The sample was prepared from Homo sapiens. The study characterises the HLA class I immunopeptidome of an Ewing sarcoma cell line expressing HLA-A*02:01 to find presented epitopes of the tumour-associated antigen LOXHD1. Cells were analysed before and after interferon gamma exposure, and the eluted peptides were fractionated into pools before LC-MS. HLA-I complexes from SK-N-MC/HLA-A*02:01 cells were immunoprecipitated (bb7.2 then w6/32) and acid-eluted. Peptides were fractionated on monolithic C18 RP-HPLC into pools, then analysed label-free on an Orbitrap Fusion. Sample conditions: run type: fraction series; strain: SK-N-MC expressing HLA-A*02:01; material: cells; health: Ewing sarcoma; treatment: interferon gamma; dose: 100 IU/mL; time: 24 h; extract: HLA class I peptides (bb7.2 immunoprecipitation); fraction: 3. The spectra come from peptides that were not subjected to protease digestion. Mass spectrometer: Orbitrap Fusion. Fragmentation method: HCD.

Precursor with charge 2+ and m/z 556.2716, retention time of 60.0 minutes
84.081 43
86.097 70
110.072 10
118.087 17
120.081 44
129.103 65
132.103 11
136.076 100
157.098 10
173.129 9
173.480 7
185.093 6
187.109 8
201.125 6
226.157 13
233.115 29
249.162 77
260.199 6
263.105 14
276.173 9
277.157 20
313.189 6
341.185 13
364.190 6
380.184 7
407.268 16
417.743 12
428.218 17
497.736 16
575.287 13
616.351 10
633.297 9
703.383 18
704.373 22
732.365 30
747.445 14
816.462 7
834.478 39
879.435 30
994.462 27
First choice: KM[Oxidation]VEEVFDV
Reliability: 0.99
Mods: oxidation on M2
Calculated mass: 1110.5267 Da
Precursor error: +1.7 ppm
Explained intensity: 31%
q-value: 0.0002
Source protein: General transcription factor II-I repeat domain-containing protein 1 (GTF2IRD1, Q9UHL9)
Residues: 130-138
Organism: Homo sapiens
Neutral mass: 1110.529 Da
Assigned peaks:
84.081 43 [imm. K-NH3]
86.097 70 [?]
110.072 10 [?]
118.087 17 [y1]
120.081 44 [imm. F]
129.103 65 [?]
132.103 11 [?]
136.076 100 [?]
157.098 10 [?]
173.129 9 [?]
173.480 7 [?]
185.093 6 [?]
187.109 8 [?]
201.125 6 [?]
226.157 13 [?]
233.115 29 [y2]
249.162 77 [?]
260.199 6 [?]
263.105 14 [?]
276.173 9 [?]
277.157 20 [?]
313.189 6 [?]
341.185 13 [?]
364.190 6 [?]
380.184 7 [y3]
407.268 16 [?]
417.743 12 [?]
428.218 17 [?]
497.736 16 [b8^2]
575.287 13 [?]
616.351 10 [?]
633.297 9 [b5]
703.383 18 [?]
704.373 22 [a6]
732.365 30 [b6]
747.445 14 [?]
816.462 7 [?]
834.478 39 [?]
879.435 30 [b7]
994.462 27 [b8]
Another precursor seems to contribute: YISPKDFKI/2 at m/z 555.81, with y1 132.103, y2 260.199, b2 277.157, b3 364.190, y3 407.268, y6 747.445, y7 834.478